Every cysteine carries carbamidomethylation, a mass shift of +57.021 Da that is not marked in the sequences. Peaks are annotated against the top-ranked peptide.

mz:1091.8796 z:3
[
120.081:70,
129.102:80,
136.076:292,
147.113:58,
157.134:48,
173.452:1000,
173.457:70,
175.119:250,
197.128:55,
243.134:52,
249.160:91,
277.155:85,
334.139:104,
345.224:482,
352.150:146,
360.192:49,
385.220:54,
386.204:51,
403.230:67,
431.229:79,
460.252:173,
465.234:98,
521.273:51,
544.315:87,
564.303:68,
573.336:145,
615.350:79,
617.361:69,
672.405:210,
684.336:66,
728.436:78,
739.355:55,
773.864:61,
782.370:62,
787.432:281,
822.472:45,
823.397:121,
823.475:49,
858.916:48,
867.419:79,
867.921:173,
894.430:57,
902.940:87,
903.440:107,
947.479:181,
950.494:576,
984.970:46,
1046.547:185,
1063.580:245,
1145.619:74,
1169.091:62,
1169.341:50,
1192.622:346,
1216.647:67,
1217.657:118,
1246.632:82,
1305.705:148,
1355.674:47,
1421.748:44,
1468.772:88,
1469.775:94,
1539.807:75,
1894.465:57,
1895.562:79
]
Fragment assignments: 175.12 -> y1+, 345.22 -> y3+, 460.25 -> y4+, 573.34 -> y5+, 672.41 -> y6+, 787.43 -> y7+, 950.49 -> y8+, 1063.58 -> y9+, 1192.62 -> y10+, 1305.71 -> y11+, 1468.77 -> y12+, 1539.81 -> y13+, 1355.67 -> y24++, 352.15 -> b3+, 465.23 -> b4+, 564.30 -> b5+, 984.97 -> b18++, 1046.55 -> y9-NH3+, 334.14 -> b3-H2O+, 894.43 -> b17-H2O++, 243.13 -> internal LE, 249.16 -> internal YL-CO, 277.16 -> internal YL, 120.08 -> immonium F, 136.08 -> immonium Y, 1469.78 -> y12+ iso1
Best hit: STYLVSN(deam)PHFVACSVAAYLELYDVIDGIR
Confidence in the match: medium
Competing matches: STYLVSNPHFVACSVAAYLELYDVIDGIR at M+1, very low
Protein match: Pyruvate-ferredoxin/flavodoxin oxidoreductase (por, A0AA86AQI5)

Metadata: Species in the dataset: Sulfurospirillum multivorans and Sulfurospirillum cavolei NBRC 109482. Digested with trypsin. How were the spectra acquired? On Orbitrap Fusion, using HCD.